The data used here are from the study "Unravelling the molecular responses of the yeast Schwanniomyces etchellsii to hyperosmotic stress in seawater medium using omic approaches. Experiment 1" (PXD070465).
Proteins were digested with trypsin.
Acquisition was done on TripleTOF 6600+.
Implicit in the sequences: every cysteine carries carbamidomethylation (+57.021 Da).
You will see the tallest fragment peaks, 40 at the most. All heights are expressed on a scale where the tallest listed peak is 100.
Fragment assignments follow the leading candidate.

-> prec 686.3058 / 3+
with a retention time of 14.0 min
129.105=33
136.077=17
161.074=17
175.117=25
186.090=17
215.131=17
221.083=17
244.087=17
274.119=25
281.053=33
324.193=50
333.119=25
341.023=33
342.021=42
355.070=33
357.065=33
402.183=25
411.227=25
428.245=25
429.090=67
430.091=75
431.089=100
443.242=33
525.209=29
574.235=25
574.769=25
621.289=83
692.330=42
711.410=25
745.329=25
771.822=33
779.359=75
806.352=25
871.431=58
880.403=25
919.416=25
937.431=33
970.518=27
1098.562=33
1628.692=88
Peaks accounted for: a2 = 161.074, y1 = 175.117, b4 = 333.119, y12-H2O++ = 574.769, y6 = 621.289, y7 = 692.330, y8 = 779.359, y16++ = 806.352, y9 = 880.403, y10-H2O = 919.416, y10 = 937.431
Sequence: GMGSIDAMQQTGTSANASSSR
ID confidence: 0.90
PTMs: none
Mass error: +0.3 ppm
Bond coverage: 8 of 20
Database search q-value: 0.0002
Order taken from the database: G1-S4, D6-T11, N16-S20